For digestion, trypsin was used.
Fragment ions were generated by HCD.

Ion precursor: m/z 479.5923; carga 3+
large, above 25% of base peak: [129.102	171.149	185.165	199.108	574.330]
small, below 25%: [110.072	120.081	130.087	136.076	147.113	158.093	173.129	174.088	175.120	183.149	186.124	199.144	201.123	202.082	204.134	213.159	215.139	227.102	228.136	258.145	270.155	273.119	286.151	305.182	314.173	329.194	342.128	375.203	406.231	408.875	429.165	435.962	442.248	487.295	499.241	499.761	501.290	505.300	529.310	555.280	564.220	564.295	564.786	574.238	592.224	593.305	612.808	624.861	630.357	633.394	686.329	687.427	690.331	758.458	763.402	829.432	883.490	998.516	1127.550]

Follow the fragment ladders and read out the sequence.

Since the precursor at m/z 479.5923 has charge 3+, its neutral mass is 1435.755 Da.

In the y series, reading runs from the C-terminus and begins at water plus a proton (19.018):
y1 147.113: +128.095 = K
y2 204.134: +57.021 = G
y3 305.182: +101.048 = T
y4 406.231: +101.049 = T
y5 505.300: +99.069 = V
y6 633.394: +128.094 = K
y8 883.490: +250.096 = tentatively S + Y, order unknown
y9 998.516: +115.026 = D
y10 1127.550: +129.034 = E
Going from the last y ion to the whole peptide (MH+): 309.21 = a gap of unknown composition

Reading, N- to C-terminus: (309.21 Da)ED(250.096 Da)KVTTGK (unresolved stretches are given as masses).

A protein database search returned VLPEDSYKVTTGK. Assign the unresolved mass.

The gap of 309.21 is VLP, calculated 309.205.
The gap of 250.096 is SY, calculated 250.095.
The peptide's calculated mass is 1435.756 Da.

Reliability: 99%
Interpreted peaks: y1 147.113, y2 204.134, y3 305.182, y4 406.231, y5 505.300, y6 633.394, y8 883.490, y8++ 442.248, y9 998.516, y9++ 499.761, y10 1127.550, y11++ 612.808, y11+++ 408.875, b2 213.159, y1-H2O 129.102, y1-NH3 130.087, y2-H2O 186.124, y10-H2O++ 555.280, a2 185.165, internal VT-CO 173.129, internal PE-CO 199.108, internal VT 201.123, internal PE 227.102, internal PED 342.128, internal PEDS 429.165, internal PEDSY 592.224, imm(Y) 136.076